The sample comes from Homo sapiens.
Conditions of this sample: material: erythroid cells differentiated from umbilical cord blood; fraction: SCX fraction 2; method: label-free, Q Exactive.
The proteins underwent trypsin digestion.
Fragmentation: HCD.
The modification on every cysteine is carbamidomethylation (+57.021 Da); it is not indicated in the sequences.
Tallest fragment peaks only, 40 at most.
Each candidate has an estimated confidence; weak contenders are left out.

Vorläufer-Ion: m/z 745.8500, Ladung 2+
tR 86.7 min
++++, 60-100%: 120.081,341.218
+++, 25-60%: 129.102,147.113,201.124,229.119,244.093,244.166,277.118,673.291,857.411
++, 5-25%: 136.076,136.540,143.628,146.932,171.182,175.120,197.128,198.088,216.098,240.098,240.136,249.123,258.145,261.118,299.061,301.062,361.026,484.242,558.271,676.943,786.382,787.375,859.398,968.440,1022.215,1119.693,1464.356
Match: DLFEQALDGCPPK isolated at M+1 - 80% / DLFEQ[Deamidated]ALDGCPPK - 10%
Organism: Homo sapiens
Precursor neutral mass: 1489.685 Da (M+1 peak)
Peak labels for the leading candidate:
| m/z | ion |
|---|---|
| 120.081 | immonium F |
| 129.102 | y1-H2O |
| 147.113 | y1 |
| 201.124 | a2 |
| 229.119 | b2 |
| 244.166 | y2 |
| 249.123 | FE-CO internal |
| 277.118 | FE internal |
| 341.218 | y3 |
| 484.242 | y9-H2O²⁺ |
| 558.271 | y5 |
| 673.291 | y6 |
| 786.382 | y7 |
| 857.411 | y8 |